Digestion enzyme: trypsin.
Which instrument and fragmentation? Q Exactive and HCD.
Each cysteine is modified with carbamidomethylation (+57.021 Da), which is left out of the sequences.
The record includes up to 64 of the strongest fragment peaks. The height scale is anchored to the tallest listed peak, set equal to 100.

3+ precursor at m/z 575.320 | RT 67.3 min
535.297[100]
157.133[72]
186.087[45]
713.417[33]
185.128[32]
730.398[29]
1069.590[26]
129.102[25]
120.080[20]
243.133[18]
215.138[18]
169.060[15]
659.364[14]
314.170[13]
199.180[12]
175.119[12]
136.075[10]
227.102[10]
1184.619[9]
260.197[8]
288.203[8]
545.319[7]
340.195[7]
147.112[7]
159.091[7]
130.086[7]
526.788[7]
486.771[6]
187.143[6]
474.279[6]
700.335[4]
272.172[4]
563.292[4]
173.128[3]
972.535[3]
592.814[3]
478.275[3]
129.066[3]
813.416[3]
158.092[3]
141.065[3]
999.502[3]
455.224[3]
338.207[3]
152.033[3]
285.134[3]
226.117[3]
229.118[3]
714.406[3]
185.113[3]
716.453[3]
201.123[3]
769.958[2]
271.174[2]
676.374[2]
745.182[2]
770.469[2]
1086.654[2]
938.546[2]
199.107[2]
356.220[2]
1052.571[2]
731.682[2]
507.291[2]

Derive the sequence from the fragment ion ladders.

At charge 3+, a precursor m/z of 575.320 gives a neutral mass of 1722.938 Da.

y series | from C-terminus | start H2O + H+ (19.018):
y1 175.119: +156.101 = R
y2 288.203: +113.084 = L/I
y3 474.279: +186.076 = W
y4 545.319: +71.040 = A
y5 659.364: +114.045 = N
y6 730.398: +71.034 = A
y(n) 972.535: +242.137 = possibly E + L/I, or K + N (order not shown)
y(n) 1069.590: +97.055 = P
y(n) 1184.619: +115.029 = D
The whole peptide (MH+) lies 539.33 above the last y ion, matching residues not identified by this step

Here is the b series, read from the N-terminus and starting from a proton (1.007):
b2 185.128: +184.121 = possibly A + L/I (order not shown)
b3 314.170: +129.042 = E

b 314.170 plus y 1184.619 differs from the neutral mass plus two protons by 226.16 = maybe L/I + L/I

From these steps alone: <gap 184.121>E<gap 226.16>DP<gap 242.137>ANAWLR. L = Leu or Ile.

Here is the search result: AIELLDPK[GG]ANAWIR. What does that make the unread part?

The gap of 184.121 is AI, calculated 184.121.
The gap of 226.16 is LL, calculated 226.168.
The gap of 242.137 is K[GG], calculated 242.138.
Whole peptide: calculated 1722.942 Da, measured 1722.938.

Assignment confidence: almost certain
Fragment matches: 157.133: a2, 158.092: y1-17, 159.091: immonium W, 175.119: y1, 185.128: b2, 186.087: int(AN), 201.123: int(LD-28), 215.138: int(IE-28), 229.118: int(LD), 243.133: int(IE), 271.174: y2-17, 288.203: y2, 314.170: b3, 338.207: int(IEL-18), 340.195: int(PK[GG]), 356.220: int(IEL), 455.224: int(DPK[GG]), 474.279: y3, 486.771: y7^2, 526.788: y8-17^2, 535.297: y8^2, 545.319: y4, 592.814: y9^2, 659.364: y5, 730.398: y6, 972.535: y7, 1052.571: y8-17, 1069.590: y8, 1184.619: y9